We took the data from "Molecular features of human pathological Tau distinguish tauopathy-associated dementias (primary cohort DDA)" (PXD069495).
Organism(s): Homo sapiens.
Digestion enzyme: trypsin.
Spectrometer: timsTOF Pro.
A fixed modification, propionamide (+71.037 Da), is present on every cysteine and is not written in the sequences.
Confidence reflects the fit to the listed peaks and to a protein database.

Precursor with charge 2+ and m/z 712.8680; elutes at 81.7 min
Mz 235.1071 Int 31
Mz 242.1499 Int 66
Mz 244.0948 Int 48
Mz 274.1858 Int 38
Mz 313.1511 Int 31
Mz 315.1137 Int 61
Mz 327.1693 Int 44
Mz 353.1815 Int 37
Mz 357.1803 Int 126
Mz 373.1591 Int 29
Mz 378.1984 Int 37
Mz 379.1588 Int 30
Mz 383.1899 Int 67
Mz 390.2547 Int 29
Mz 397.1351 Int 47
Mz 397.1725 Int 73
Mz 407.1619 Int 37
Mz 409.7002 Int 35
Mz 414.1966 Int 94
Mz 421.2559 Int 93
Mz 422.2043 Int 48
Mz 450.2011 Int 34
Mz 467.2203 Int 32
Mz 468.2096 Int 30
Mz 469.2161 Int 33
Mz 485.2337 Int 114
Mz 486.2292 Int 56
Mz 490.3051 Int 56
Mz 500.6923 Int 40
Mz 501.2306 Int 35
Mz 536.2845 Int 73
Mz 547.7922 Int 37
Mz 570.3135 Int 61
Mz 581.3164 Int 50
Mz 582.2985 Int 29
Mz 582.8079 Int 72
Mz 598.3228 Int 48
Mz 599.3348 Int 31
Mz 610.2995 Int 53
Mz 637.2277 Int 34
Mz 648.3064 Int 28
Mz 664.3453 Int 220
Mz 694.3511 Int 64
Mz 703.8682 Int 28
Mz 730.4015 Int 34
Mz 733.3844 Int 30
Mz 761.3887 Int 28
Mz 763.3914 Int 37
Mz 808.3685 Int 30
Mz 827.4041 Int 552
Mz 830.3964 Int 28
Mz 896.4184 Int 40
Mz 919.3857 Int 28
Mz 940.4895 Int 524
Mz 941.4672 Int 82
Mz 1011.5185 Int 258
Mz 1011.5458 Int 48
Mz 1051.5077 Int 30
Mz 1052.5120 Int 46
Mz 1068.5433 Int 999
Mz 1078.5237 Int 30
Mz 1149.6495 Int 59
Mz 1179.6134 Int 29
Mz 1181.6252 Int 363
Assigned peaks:
242.1499,internal QL
244.0948,b2
274.1858,y2
357.1803,b3
397.1725,b4-NH3
414.1966,b4
421.2559,y3
467.2203,b5-H2O
468.2096,b5-NH3
485.2337,b5
536.2845,y4
582.8079,y10-NH3²⁺
598.3228,b6
664.3453,y5
703.8682,parent-H2O²⁺
733.3844,a7
761.3887,b7
827.4041,y6
940.4895,y7
1011.5185,y8
1051.5077,y9-NH3
1068.5433,y9
1181.6252,y10
Top hit: DQLGALYQDFVR, very high
PTMs: none
Precursor error: +8.3 ppm
Explained intensity: 70%
Backbone bonds with an ion: 9 of 11
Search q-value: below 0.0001
Source protein: Gamma-enolase (ENO2, P09104)
Location: 274-285
Species: Homo sapiens
Termini: one end was not made by the enzyme